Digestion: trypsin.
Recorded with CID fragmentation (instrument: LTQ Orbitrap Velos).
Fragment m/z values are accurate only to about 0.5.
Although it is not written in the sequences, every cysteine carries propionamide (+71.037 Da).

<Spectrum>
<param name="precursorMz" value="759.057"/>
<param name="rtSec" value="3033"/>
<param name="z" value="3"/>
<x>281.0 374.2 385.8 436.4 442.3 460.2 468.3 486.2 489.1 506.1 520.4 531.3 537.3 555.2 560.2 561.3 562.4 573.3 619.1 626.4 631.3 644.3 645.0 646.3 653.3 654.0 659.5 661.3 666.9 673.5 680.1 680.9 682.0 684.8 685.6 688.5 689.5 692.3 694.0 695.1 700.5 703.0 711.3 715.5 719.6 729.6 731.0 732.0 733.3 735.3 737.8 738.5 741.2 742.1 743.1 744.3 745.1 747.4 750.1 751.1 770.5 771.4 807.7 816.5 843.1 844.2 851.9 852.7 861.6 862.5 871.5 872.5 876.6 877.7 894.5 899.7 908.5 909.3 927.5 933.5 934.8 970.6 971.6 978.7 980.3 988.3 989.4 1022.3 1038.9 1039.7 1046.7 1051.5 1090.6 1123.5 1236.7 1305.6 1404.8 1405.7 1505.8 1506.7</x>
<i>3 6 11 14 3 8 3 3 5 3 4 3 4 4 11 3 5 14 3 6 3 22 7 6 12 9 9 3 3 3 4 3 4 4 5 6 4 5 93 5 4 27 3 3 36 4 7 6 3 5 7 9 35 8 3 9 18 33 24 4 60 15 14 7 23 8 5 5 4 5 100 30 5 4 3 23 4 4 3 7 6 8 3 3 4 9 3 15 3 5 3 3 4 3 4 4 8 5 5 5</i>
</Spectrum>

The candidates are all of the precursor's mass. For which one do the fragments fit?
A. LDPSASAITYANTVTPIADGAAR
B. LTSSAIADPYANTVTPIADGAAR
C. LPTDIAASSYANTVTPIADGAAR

B, namely LTSSAIADPYANTVTPIADGAAR.

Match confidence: high, 99%
Explained peaks: 871.5: y9, 694.0: b14-18^2+, 770.5: y8, 872.5: y9 M+1, 703.0: b14^2+, 899.7: y18-18^2+, 843.1: y17-18^2+, 644.3: b7 or b13-18^2+, 771.4: y8 M+1, 436.4: y9^2+, 573.3: b6, 653.3: b13^2+, 560.2: y6, 385.8: y8^2+, 744.3: b15-18^2+, 970.6: y10, 1404.8: b14, 460.2: b5, 816.5: y16^2+, 626.4: b7-18, 374.2: y4, 851.9: y17^2+, 1405.7: b14 M+1, 1505.8: b15, 1506.7: b15 M+1, 1305.6: b13, 1090.6: b11, 908.5: y18^2+, 442.3: b5-18, 673.5: y7, 561.3: y6 M+1, 971.6: y10 M+1